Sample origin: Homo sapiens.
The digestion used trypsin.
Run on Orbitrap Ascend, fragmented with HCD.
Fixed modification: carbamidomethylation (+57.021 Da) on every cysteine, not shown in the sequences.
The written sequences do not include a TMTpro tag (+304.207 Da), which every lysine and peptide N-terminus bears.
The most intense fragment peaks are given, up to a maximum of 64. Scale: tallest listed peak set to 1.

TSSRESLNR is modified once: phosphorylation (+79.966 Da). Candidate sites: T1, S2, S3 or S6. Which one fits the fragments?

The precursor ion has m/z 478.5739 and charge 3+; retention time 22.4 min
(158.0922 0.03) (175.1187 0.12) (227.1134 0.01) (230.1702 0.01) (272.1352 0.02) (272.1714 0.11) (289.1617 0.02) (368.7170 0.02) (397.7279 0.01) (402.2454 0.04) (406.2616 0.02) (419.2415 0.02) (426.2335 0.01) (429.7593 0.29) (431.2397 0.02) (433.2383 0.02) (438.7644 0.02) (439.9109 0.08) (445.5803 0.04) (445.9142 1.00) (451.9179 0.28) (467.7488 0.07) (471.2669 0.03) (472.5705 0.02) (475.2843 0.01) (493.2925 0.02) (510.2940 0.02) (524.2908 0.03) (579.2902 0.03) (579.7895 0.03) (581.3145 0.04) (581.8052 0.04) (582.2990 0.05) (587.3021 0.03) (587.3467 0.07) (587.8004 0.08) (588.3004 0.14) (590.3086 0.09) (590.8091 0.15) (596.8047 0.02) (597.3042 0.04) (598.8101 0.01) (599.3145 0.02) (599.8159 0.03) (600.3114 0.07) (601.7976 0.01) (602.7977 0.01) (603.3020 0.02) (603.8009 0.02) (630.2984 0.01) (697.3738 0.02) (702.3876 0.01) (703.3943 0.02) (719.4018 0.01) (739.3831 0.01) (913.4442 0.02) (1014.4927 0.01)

b4 2+ at 368.7170 and b5 2+ at 433.2383 will fit S6 but will not fit S3. Fits S6, not S2: b4 2+ at 368.7170, b5 2+ at 433.2383 and b2 at 493.2925. Modification at S6 explains b4 2+ at 368.7170, b1 at 406.2616 and b2 at 493.2925; modification at T1 does not. It sits on S6: TSSRES(ph)LNR.

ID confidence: firm, 99%
What each peak is: 175.1187 (y1), 289.1617 (y2), 402.2454 (y3), 406.2616 (b1), 493.2925 (b2), 368.7170 (b4 2+), 433.2383 (b5 2+), 630.2984 (b8 2+), 158.0922 (y1-NH3), 272.1352 (y2-NH3), 471.2669 (y4-H3PO4), 600.3114 (y5-H3PO4), 475.2843 (b2-H2O), 719.4018 (b4-NH3), 467.7488 (b6-H3PO4 2+), 524.2908 (b7-H3PO4 2+), 581.3145 (b8-H3PO4 2+), 445.9142 (parent-H3PO4 3+), 472.5705 (parent-H2O 3+)